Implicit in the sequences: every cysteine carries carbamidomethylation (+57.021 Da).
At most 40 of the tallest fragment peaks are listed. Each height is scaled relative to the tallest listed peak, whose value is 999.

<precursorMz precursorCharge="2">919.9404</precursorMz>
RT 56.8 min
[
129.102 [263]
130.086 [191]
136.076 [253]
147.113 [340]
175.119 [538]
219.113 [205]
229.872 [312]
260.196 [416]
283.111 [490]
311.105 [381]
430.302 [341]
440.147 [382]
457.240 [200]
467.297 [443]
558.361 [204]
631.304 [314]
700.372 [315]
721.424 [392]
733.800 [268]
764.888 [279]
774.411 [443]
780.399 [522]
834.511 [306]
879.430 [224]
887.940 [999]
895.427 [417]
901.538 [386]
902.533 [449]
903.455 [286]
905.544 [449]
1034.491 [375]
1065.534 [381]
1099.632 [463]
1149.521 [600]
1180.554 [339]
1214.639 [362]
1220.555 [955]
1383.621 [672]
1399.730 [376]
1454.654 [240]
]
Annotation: 147.113 y1 +K, 260.196 y2 +I, 430.302 y4 +GL, 558.361 y5 +Q, 721.424 y6 +Y, 834.511 y7 +L, 905.544 y8 +A, 1099.632 y10 +GH, 1214.639 y11 +D, 1399.730 y13 +GQ, 700.372 y13++, 764.888 y14++ +E, 311.105 b2 +M(ox)Y, 440.147 b3 +E, 733.800 b13++, 129.102 y1-H2O, 130.086 y1-NH3, 283.111 a2, 887.940 precursor-CH4SO++, 136.076 immonium Y
Likeliest peptide: M(ox)YEGQDGHALYQGLIK
P(correct): 99%
Modified residues: oxidation on M1; Molecular formula: C81H123N21O26S; Error: -0.3 ppm; Bonds covered: 12 of 15; Protein's organism: Segatella baroniae; Residues the ladder does not order: M1-Y2, G4-Q5, G7-H8

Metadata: This one is from Segatella baroniae B14. Sample conditions: strain: B14; material: cells; medium: M2-B. Digestion enzyme: trypsin. Run on Q Exactive HF, fragmented with HCD.